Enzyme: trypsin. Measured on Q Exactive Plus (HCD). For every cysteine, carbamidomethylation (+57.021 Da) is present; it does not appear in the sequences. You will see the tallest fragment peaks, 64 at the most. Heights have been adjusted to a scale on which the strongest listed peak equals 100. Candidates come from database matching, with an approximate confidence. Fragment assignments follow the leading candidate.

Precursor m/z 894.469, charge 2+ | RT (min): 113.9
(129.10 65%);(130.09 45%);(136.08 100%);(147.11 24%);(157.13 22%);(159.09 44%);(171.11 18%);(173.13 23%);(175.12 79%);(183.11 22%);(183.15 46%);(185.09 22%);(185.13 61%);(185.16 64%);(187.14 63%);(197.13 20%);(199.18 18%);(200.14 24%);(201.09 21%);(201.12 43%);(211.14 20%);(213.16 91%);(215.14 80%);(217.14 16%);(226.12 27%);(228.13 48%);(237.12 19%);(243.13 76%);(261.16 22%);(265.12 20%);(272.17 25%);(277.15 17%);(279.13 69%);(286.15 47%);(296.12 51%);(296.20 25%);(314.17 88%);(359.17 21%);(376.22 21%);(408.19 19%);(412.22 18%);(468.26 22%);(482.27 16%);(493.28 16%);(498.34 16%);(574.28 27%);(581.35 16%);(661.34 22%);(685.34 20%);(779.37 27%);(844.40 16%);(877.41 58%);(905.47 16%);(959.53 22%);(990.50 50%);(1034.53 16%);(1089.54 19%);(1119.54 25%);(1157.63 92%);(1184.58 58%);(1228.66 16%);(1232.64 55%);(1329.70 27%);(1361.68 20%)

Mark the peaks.
129.10 (y1-H2O) | 130.09 (y1-NH3) | 147.11 (y1) | 157.13 (a2) | 185.13 (b2) | 314.17 (b3) | 376.22 (y3) | 661.34 (y6) | 877.41 (y8) | 990.50 (y9) | 1119.54 (y10) | 1184.58 (b11) | 1232.64 (y11) | 1361.68 (y12)

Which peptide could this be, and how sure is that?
{"LAELELELSEGDITQK": "very high"}